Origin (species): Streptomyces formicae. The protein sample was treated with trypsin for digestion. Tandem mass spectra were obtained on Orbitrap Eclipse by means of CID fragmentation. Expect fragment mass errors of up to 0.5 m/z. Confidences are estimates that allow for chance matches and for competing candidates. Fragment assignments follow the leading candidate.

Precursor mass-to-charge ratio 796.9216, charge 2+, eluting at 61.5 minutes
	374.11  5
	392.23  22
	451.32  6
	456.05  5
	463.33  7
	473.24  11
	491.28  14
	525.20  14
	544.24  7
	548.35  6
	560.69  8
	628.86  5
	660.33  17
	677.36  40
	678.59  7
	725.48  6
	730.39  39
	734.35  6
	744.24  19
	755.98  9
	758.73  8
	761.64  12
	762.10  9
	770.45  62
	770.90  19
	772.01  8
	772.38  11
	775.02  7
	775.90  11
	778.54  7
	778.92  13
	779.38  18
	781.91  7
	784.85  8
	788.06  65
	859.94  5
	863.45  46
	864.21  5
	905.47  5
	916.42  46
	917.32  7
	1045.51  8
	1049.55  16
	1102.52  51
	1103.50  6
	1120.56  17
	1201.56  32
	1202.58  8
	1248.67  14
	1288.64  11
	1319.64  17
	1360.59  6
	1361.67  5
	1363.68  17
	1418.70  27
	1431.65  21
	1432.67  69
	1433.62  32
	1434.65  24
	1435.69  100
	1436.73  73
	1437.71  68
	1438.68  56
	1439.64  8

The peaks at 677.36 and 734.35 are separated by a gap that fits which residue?
A residue mass of 57.02, that of glycine (G), matches the observed gap of 56.99.

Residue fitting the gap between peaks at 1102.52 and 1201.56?
Gap 99.04: valine (V), residue mass 99.07.

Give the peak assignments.
mz,ion
392.23,b1+
463.33,a2+
473.24,y4+ or b2-H2O+
491.28,b2+
544.24,y5+
548.35,b3+
660.33,b4-NH3+
677.36,b4+
730.39,y6+
734.35,b5+
788.06,precursor-H2O++
863.45,b6+
916.42,y8+
917.32,y8+ isotope
1045.51,y9+
1049.55,b7+
1102.52,y10+
1103.50,y10+ isotope
1120.56,b8+
1201.56,y11+
1202.58,y11+ isotope
1248.67,b9+
1319.64,b10+
1418.70,b11+

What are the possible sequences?
(+304.21)-SVGEGEWAQAVR
Conf.: 0.99

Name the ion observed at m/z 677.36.
m/z 677.36 is identified as b4+, representing the first 4 residues (SVGE), charge 1+.

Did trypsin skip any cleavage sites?
Count: 0.

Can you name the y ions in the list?
y5, y6, y8, y9, y10 and y11.